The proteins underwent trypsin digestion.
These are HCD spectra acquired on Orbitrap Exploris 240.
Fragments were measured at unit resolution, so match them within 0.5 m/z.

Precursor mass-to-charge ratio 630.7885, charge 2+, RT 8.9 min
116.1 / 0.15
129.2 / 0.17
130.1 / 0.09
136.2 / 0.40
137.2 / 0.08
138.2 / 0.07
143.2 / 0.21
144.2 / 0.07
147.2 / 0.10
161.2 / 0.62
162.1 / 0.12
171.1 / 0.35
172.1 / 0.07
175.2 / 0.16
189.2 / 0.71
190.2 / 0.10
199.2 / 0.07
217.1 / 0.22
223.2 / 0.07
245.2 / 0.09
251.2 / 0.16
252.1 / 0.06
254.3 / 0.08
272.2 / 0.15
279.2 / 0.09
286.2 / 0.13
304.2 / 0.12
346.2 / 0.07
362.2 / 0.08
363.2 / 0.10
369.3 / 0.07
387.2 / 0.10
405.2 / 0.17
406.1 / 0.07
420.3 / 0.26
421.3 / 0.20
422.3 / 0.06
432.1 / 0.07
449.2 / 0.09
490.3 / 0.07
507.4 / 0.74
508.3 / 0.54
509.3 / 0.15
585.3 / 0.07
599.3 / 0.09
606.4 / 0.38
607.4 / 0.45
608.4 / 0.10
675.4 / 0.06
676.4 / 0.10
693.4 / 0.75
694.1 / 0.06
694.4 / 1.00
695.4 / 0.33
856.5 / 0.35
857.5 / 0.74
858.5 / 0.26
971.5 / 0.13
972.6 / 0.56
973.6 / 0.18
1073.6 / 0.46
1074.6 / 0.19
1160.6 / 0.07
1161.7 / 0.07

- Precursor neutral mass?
  1259.562 Da, found by subtracting 1.00728 from the m/z and multiplying the difference by 2.

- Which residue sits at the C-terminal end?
  It is arginine (R).

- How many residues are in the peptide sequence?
  The peptide has 12 residues.

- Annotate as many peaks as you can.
  y(1) +R 175.2
y(3) +TS 363.2
y(4) +G 420.3
y(5) +S 507.4
y(6) +V 606.4
y(7) +S 693.4
y(8) +Y 856.5
y(9) +D 971.5
b(2) +TS 189.2
b(4) +TD 405.2
y(2)-NH3 245.2
y(3)-NH3 346.2
y(5)-NH3 490.3
y(7)-H2O 675.4
y(7)-NH3 676.4
b(2)-H2O 171.1
b(3)-H2O 272.2
b(4)-H2O 387.2
a(2) 161.2
imm Y 136.2

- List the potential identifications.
  TSTDYSVSGTSR
Est. probability: 99%